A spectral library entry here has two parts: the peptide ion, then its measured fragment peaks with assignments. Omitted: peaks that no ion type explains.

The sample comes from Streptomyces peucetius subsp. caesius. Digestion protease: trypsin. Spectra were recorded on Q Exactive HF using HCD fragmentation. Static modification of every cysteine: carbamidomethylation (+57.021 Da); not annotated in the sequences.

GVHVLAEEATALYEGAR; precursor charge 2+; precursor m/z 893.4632
[129.102,2] <a2>
[136.076,8] <Imm-Y>
[158.092,2] <y1-NH3>
[175.119,10] <y1>
[185.165,2] <int VL-CO>
[209.140,14] <int VH-CO>
[213.160,3] <int VL>
[237.135,16] <int VH>
[246.156,2] <y2>
[266.161,2] <a3>
[276.146,33] <b3-H2O>
[294.156,100] <b3>
[303.177,11] <y3>
[350.216,3] <int HVL>
[365.230,14] <a4>
[375.210,2] <b4-H2O>
[393.224,46] <b4>
[421.257,2] <int HVLA>
[432.220,3] <y4>
[506.309,16] <b5>
[549.352,3] <a6>
[577.346,9] <b6>
[595.284,5] <y5>
[706.387,5] <b7>
[708.368,4] <y6>
[779.407,6] <y7>
[815.414,3] <y15 2+>
[835.431,3] <b8>
[880.450,10] <y8>
[951.491,16] <y9>
[1007.512,2] <b10>
[1080.533,18] <y10>
[1209.574,27] <y11>
[1280.613,49] <y12>
[1375.683,2] <y13-H2O>
[1393.696,58] <y13>
[1492.765,22] <y14>
Chance of being right: 99%

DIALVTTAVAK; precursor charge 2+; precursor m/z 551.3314
[84.081,11] <Imm-K-NH3>
[86.097,72] <Imm-L/I>
[88.040,3] <a1>
[129.102,23] <y1-H2O>
[130.086,5] <y1-NH3>
[147.113,7] <y1>
[157.134,11] <int IA-CO>
[185.129,9] <int IA>
[200.139,3] <y2-H2O>
[201.124,100] <a2>
[218.151,9] <y2>
[229.118,50] <b2>
[256.130,5] <int TTA-H2O>
[274.140,3] <int TTA>
[300.156,34] <b3>
[300.194,3] <y3-NH3>
[317.217,6] <y3>
[345.214,3] <y7 2+>
[373.207,7] <int VTTA>
[388.259,4] <y4>
[413.237,5] <b4>
[472.277,4] <y5-NH3>
[489.302,5] <y5>
[590.352,19] <y6>
[689.421,23] <y7>
[802.508,9] <y8>
[873.543,14] <y9>
Chance of being right: 99%

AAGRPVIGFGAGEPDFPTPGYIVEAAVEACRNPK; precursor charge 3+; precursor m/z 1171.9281
[244.166,16] <y2>
[318.145,28] <int PGY>
[356.204,18] <b4>
[360.155,16] <int PDF>
[431.231,18] <int PGYI>
[530.301,10] <int PGYIV>
[552.327,9] <b6>
[592.315,6] <b13 2+>
[622.806,6] <y11 2+>
[629.332,7] <int PTPGYI>
[659.338,8] <int PGYIVE>
[665.410,17] <b7>
[672.340,11] <y12 2+>
[674.347,10] <y5>
[722.432,6] <b8>
[728.884,6] <y13 2+>
[729.385,6] <y13 2+ 13C>
[745.378,26] <y6>
[801.409,6] <y14-H2O 2+>
[869.504,11] <b9>
[874.421,33] <y7>
[887.451,60] <y16 2+>
[926.519,7] <b10>
[973.489,28] <y8>
[986.503,23] <y18 2+>
[997.555,14] <b11>
[1029.509,6] <b21 2+>
[1044.526,34] <y9>
[1054.576,9] <b12>
[1060.037,25] <y19 2+>
[1098.544,6] <y10-NH3>
[1115.563,41] <y10>
[1155.630,16] <a13>
[1183.623,100] <b13>
[1227.590,7] <y11-NH3>
[1244.607,44] <y11>
[1326.659,6] <y12-NH3>
[1343.674,54] <y12>
[1395.702,85] <b15>
[1456.758,26] <y13>
[1514.784,6] <a16>
[1542.774,56] <b16>
[1676.851,10] <y15>
[1712.876,12] <a18>
[1722.858,11] <b18-H2O>
[1740.875,41] <b18>
[1773.904,49] <y16>
[1874.952,8] <y17>
[1972.005,22] <y18>
Chance of being right: 99%